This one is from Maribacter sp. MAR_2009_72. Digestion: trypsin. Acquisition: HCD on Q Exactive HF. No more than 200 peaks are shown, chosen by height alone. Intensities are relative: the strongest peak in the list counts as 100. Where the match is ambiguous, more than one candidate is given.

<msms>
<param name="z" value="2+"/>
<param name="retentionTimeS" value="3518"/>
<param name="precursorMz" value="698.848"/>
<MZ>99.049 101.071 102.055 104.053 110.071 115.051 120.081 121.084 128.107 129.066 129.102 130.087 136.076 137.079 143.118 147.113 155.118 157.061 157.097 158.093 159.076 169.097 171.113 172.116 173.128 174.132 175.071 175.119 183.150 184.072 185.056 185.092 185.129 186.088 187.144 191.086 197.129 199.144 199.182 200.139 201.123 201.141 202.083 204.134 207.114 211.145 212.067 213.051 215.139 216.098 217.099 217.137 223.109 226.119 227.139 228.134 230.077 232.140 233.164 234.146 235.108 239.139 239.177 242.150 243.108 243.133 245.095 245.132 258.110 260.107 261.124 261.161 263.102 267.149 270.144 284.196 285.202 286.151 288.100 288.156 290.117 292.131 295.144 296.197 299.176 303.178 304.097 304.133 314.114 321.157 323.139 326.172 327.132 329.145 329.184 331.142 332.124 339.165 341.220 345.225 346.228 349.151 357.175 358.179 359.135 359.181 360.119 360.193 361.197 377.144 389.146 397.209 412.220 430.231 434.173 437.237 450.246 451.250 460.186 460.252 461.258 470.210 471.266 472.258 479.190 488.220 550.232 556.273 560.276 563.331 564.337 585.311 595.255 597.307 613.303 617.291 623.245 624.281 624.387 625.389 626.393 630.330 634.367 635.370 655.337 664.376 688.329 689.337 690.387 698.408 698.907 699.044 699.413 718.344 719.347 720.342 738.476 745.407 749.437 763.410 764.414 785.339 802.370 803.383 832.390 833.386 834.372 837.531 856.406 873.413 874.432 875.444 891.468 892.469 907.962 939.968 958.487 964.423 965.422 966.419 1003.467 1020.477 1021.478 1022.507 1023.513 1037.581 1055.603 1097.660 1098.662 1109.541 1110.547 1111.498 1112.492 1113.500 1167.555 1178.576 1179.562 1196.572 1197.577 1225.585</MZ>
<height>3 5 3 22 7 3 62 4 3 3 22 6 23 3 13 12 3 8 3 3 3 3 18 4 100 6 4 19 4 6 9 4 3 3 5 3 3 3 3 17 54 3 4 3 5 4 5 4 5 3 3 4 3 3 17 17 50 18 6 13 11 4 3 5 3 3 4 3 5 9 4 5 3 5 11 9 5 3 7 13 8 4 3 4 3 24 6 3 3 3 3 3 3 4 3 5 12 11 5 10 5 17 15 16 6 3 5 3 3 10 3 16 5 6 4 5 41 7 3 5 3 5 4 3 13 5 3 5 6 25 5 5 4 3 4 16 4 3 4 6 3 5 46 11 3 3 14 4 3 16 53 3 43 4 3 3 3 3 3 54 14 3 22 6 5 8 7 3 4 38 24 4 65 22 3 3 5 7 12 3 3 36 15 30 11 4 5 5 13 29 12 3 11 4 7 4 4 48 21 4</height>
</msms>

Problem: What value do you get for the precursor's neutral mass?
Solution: (m/z − 1.00728) × 2 = 1395.681 Da.

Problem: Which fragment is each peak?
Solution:
mz,ion
101.07,imm(Q)
102.06,imm(E)
104.05,imm(M)
120.08,imm(F)
121.08,imm(F) M+1
129.07,int. AG
157.06,int. SS-H2O
158.09,y1-NH3
173.13,a2
174.13,a2 M+1
175.07,int. SS
175.12,y1
185.13,int. AL
201.12,b2
232.14,y2
233.16,int. LF-CO
258.11,int. QE
260.11,int. MQ
261.16,int. LF
270.14,b3-H2O
286.15,y3-NH3
288.16,b3
303.18,y3
329.15,int. QEA
357.18,b4-H2O
389.15,int. MQE
434.17,int. SSMQ
437.24,y8-H2O^2
450.25,y4
451.25,y4 M+1
460.19,int. MQEA
488.22,b5-H2O
563.33,y5
564.34,y5 M+1
634.37,y6
635.37,y6 M+1
655.34,y12^2
763.41,y7
764.41,y7 M+1
834.37,b8
891.47,y8
892.47,y8 M+1
1022.51,y9
1023.51,y9 M+1
1109.54,y10
1110.55,y10 M+1
1196.57,y11
1197.58,y11 M+1

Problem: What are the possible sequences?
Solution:
1) SLSSMQEALFAGR [99%]

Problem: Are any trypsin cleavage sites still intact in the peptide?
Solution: No.

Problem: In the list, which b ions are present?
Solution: b2, b3 and b8.